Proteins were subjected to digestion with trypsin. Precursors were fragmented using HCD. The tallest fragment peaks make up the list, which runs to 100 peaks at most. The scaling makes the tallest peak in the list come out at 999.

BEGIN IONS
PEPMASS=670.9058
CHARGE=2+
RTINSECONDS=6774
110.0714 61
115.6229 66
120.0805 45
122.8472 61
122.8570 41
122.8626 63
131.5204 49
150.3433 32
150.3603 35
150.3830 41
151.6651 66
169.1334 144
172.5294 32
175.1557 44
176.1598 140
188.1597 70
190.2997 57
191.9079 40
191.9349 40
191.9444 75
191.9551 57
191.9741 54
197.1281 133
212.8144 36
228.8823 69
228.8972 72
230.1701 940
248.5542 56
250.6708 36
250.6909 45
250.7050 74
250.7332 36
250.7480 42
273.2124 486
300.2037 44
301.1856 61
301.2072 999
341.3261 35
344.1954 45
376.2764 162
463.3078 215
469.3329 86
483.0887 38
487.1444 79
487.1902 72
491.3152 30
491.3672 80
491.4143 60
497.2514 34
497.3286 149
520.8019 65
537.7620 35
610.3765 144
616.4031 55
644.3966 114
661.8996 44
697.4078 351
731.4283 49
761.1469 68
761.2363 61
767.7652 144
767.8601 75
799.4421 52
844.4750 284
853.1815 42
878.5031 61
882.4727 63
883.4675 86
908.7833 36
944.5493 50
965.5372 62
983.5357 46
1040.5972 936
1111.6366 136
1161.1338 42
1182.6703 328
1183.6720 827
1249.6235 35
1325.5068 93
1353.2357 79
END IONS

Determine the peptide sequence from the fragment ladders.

The neutral mass of the precursor (m/z 670.9058, 2+) is 1339.797 Da.

y series, reading in from the C-terminus, initial value water plus a proton (19.018):
y1 376.2764: +357.2586 = K(+229.16)
y2 463.3078: +87.0314 = S
y3 610.3765: +147.0687 = F
y4 697.4078: +87.0313 = S
y5 844.4750: +147.0672 = F
y7 1040.5972: +196.1222 = a mass that would fit P + V
Delta (MH+ - last y): 300.21 = A with the terminal +229.16

b ions: N-terminus first, starting mass one proton (1.007):
b1 301.2072: +300.1999 = A with the terminal +229.16
b3 497.3286: +196.1214 = a mass that would fit P + V
b4 644.3966: +147.0680 = F
b5 731.4283: +87.0317 = S
b6 878.5031: +147.0748 = F
b7 965.5372: +87.0341 = S
What remains between the final b ion and the whole peptide (MH+, less water)? 357.26 = K(+229.16)

These steps get as far as (tmt)-A<gap 196.1214>FSFSK(tmt), leaving the gaps open.

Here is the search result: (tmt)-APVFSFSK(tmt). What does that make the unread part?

196.1214: PV, 196.121 by calculation
The whole peptide comes to 1339.791 Da, against 1339.797 measured.

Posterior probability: 99%
Assigned peaks: [(120.0805, "imm. F"), (169.1334, "internal-PV-CO"), (197.1281, "internal-PV"), (230.1701, "cleaved tag"), (273.2124, "a1"), (301.2072, "b1"), (344.1954, "internal-PVF"), (376.2764, "y1"), (463.3078, "y2"), (469.3329, "a3"), (497.3286, "b3"), (520.8019, "y7 2+"), (610.3765, "y3"), (616.4031, "a4"), (644.3966, "b4"), (661.8996, "p-H2O 2+"), (697.4078, "y4"), (731.4283, "b5"), (844.4750, "y5"), (878.5031, "b6"), (965.5372, "b7"), (1040.5972, "y7")]